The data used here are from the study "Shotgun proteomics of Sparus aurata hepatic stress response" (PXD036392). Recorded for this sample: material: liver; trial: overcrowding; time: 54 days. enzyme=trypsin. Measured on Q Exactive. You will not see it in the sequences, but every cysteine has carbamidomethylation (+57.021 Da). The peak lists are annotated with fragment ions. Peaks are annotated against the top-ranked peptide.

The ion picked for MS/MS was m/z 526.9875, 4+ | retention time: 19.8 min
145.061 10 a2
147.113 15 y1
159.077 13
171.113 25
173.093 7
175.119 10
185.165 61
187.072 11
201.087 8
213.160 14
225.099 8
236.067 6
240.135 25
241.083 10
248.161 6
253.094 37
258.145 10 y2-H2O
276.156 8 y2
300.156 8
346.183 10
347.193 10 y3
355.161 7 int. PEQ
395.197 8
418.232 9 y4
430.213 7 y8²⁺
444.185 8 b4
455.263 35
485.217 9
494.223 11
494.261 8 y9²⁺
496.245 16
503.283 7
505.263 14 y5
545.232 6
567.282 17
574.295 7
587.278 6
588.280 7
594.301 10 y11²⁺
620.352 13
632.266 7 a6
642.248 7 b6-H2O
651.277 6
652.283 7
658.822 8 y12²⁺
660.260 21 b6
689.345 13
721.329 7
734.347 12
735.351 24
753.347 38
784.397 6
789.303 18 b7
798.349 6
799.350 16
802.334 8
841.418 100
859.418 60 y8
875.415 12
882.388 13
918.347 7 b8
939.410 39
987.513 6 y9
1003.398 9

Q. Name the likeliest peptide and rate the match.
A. N[Deamidated]GDRSEEEAEKPEQSAAEK [fairly high]

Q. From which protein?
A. GrpE protein homolog (GRPEL1, A0A671XTE9), residues 37 to 55.

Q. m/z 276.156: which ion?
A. The peak at m/z 276.156 is y2: the last 2 residues (EK), charge 1+.